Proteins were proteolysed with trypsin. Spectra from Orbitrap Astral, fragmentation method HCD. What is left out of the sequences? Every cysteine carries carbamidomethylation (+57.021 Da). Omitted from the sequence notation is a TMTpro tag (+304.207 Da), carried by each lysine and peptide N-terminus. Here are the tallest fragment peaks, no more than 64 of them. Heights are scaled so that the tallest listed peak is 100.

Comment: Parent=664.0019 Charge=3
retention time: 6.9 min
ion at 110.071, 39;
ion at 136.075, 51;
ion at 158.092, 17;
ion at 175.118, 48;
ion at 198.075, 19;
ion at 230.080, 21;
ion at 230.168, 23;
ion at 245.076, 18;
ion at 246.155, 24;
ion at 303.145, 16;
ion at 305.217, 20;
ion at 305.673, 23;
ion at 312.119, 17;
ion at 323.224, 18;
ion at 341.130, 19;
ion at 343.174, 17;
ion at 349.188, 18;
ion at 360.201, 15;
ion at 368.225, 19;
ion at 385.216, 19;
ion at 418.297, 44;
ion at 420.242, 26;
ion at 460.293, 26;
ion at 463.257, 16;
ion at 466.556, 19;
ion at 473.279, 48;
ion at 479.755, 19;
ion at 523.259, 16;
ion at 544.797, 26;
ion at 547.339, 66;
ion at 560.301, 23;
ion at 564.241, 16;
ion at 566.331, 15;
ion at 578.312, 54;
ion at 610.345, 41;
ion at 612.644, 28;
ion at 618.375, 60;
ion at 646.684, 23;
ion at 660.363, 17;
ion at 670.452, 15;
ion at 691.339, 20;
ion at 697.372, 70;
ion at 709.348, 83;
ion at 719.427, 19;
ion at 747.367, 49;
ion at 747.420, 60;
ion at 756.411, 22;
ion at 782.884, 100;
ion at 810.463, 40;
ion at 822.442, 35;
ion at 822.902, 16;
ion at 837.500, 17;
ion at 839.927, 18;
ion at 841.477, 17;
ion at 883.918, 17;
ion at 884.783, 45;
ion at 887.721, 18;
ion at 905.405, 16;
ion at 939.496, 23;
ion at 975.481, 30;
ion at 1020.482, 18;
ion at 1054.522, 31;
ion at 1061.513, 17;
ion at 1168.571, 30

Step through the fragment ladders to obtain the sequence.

With m/z 664.0019 and charge 3+, the precursor has a neutral mass of 1988.984 Da.

y ladder, starting at 19.018 for water plus a proton, read from the C-terminus:
y1 175.118: +156.100 = R
y2 246.155: +71.037 = A
y3 360.201: +114.046 = N
y4 473.279: +113.078 = L/I
y5 610.345: +137.066 = H
y6 697.372: +87.027 = S
y7 810.463: +113.091 = L/I
y8 939.496: +129.033 = E
y9 1054.522: +115.026 = D
y10 1168.571: +114.049 = N
MH+ exceeds the last y ion by 821.42, corresponding to an open gap

In the b series, reading runs from the N-terminus and begins at a proton (1.007):
b1 420.242: +419.235 = D with the terminal +304.21
b3 578.312: +158.070 = perhaps A + S, or G + T (order unknown)
b4 709.348: +131.036 = M
b5 822.442: +113.094 = L/I

Sequence with mass gaps: D(158.070 Da)MLNDELSHLNAR. L stands for leucine or isoleucine, which have the same mass.

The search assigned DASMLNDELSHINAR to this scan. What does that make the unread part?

158.070 = AS (calculated 158.069)
Whole peptide: calculated 1988.991 Da, measured 1988.984.

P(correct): 0.99
Fragment annotation: immonium H 110.071; y1-NH3 158.092; y1 175.118; y2 246.155; y5++ 305.673; y3-NH3 343.174; y6++ 349.188; y3 360.201; b1 420.242; y4 473.279; b3-H2O 560.301; b3 578.312; y5 610.345; b4-H2O 691.339; y6 697.372; b4 709.348; y7 810.463; b5 822.442; y8 939.496; y9 1054.522; y10 1168.571